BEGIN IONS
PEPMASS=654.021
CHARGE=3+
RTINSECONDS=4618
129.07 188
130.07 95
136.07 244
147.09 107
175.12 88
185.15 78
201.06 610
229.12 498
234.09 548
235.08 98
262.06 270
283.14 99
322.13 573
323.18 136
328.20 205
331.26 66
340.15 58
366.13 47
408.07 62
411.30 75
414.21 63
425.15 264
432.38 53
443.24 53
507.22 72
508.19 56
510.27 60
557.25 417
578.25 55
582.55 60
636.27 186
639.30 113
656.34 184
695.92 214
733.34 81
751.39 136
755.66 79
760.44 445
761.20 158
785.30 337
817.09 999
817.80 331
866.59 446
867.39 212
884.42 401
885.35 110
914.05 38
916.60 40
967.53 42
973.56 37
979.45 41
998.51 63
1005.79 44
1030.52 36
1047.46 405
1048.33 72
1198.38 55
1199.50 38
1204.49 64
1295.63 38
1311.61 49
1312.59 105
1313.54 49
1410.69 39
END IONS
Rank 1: DLVLEIIREKDQADFR
Certainty: secure
Molecular formula: C86H142N24O28
Monoisotopic mass: 1959.0425 Da
Precursor neutral mass: 1959.041 Da
Residues the ladder does not order: D1-L2, I7-K10, Q12-D14
Identified fragments:
817.09 → y(13)^2+
201.06 → a(2)
322.13 → y(2)
229.12 → b(2)
866.59 → y(14)^2+
760.44 → y(12)^2+
884.42 → b(15)-H2O^2+
695.92 → y(11)^2+
328.20 → b(3)
636.27 → y(5)
751.39 → y(6)
639.30 → y(10)^2+
175.12 → y(1)
733.34 → y(6)-H2O
914.05 → y(15)-H2O^2+

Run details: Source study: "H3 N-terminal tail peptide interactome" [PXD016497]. Sample origin: Xenopus laevis. Sample details: material: egg extract; extract: biotinylated H3.3 N-terminal tail peptide pull-down, streptavidin beads. Digestion enzyme: trypsin. Fragmentation was carried out by HCD, with Orbitrap Fusion as the instrument. Fragments were measured at unit resolution, so match them within 0.5 m/z.